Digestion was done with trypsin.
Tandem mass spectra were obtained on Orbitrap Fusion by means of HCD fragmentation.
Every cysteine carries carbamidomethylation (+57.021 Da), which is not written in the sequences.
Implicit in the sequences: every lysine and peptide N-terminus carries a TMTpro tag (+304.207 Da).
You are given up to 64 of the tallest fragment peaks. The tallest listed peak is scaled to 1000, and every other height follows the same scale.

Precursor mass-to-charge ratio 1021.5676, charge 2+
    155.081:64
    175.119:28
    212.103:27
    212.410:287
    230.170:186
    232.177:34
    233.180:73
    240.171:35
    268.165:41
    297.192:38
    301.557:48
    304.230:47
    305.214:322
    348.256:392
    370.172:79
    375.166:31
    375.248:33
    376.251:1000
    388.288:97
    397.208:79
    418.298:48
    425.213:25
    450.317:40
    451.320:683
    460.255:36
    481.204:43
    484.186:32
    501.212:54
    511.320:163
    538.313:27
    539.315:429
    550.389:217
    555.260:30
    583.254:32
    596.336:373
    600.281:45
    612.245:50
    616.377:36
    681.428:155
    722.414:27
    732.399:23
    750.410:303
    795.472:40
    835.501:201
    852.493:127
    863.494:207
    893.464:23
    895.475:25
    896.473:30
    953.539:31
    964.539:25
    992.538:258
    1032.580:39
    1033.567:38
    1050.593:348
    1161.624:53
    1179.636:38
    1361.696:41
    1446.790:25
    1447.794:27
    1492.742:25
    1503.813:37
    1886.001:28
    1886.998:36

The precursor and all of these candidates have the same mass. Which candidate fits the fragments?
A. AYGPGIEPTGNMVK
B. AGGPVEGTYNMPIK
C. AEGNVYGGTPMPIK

Pick A, AYGPGIEPTGNMVK.

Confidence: 0.99
Fragment assignments: GP internal 155.081, GPG internal 212.103, PGI internal 268.165, whole tag 305.214, a1 348.256, PTGN internal 370.172, YGPG internal 375.166, b1 376.251, PGIE internal 397.208, y1 451.320, PTGNM internal 501.212, a2 511.320, b2 539.315, y2 550.389, b3 596.336, PTGNMV internal 600.281, y3 681.428, a5 722.414, b5-H2O 732.399, b5 750.410, y4 795.472, a6 835.501, y5 852.493, b6 863.494, y6 953.539, a7 964.539, b7 992.538, y7-H2O 1032.580, y7-NH3 1033.567, y7 1050.593, y8-H2O 1161.624, y8 1179.636, b11 1361.696, y11 1446.790, y11 13C 1447.794, b12 1492.742, y12 1503.813